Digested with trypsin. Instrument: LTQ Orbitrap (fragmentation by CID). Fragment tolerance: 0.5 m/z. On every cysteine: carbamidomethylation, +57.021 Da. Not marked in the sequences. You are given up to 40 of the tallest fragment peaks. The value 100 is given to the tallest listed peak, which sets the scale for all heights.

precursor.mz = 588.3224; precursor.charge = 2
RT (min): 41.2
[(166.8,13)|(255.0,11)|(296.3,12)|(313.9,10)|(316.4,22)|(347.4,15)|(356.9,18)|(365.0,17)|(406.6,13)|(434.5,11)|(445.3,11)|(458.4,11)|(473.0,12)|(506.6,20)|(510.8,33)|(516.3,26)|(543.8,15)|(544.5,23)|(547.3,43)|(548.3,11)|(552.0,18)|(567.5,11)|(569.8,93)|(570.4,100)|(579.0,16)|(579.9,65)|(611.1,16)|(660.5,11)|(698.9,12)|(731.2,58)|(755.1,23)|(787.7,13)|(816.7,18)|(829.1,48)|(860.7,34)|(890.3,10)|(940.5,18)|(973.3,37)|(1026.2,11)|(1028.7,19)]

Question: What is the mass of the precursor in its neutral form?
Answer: Neutral mass = 2 × (m/z − 1.00728) = 1174.630 Da.

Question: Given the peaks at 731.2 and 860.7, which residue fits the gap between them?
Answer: gap=129.5; residue=glutamate (E); residue mass=129.0

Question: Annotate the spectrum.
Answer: y3 +EAK (347.4) | y5 +LS (547.3) | y6 +L (660.5) | y7 +A (731.2) | y8 +E (860.7) | y9 +I (973.3) | b3 +MAI (316.4) | b4 +E (445.3) | b5 +A (516.3) | b9-H2O (940.5) | y5 iso1 (548.3)

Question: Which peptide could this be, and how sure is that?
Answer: MAIEALLSEAK
Certainty: very strong

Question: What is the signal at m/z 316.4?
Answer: The peak at m/z 316.4 is b3: the first 3 residues (MAI), charge 1+.

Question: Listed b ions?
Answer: b3, b4 and b5.

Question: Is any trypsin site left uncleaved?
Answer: Zero missed sites.